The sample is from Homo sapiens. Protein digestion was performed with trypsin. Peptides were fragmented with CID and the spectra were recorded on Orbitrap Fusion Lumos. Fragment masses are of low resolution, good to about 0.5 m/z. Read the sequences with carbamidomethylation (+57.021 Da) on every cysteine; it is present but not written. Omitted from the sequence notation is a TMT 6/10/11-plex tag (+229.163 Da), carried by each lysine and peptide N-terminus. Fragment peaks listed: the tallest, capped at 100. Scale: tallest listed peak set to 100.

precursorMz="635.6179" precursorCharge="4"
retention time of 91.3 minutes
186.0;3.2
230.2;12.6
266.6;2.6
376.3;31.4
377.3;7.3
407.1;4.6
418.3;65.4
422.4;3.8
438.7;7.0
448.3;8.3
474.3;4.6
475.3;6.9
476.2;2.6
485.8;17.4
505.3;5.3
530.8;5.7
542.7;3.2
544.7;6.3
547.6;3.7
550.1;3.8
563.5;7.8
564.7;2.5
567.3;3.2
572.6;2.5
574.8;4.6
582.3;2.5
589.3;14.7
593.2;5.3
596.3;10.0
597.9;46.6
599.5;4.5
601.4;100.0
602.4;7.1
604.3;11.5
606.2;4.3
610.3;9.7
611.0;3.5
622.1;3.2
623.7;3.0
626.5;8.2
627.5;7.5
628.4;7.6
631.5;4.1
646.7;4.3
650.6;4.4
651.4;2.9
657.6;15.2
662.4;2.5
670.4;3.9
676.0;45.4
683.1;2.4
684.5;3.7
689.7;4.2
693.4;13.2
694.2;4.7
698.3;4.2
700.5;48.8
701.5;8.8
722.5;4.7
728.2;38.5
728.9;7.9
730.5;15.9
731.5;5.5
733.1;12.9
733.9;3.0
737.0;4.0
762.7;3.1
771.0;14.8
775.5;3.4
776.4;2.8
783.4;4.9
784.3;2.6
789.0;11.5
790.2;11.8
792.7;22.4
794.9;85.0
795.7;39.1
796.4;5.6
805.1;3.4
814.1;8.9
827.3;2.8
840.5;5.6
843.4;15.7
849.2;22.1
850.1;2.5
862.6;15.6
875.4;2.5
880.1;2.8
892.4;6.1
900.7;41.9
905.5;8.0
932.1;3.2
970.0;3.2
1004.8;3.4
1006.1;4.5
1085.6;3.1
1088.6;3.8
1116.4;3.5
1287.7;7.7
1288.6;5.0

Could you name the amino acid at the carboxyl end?
It is lysine (K).

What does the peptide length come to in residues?
Its length is 15 residues.

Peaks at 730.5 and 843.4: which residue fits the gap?
gap=112.9; residue=leucine or isoleucine (L/I); residue mass=113.1

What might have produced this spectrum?
LMQQLLESDKYAERK, secure, 99%

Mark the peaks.
376.3: y1, 377.3: y1 iso1, 448.3: y5++, 474.3: b2, 485.8: y8+++, 604.3: y11+++, 684.5: y7++, 728.2: y8++, 730.5: b4, 731.5: b4 iso1, 733.1: y14+++, 792.7: y9++, 814.1: b10-H2O++, 843.4: b5, 849.2: y10++, 905.5: y11++, 1085.6: b7, 1287.7: b9, 1288.6: b9 iso1

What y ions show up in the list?
y1, y5, y7, y8, y9, y10, y11 and y14.

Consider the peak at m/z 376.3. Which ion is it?
That peak, m/z 376.3, is y1: the last residue (K), charge 1+.

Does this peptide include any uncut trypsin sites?
The peptide has 2, after K10 and R14.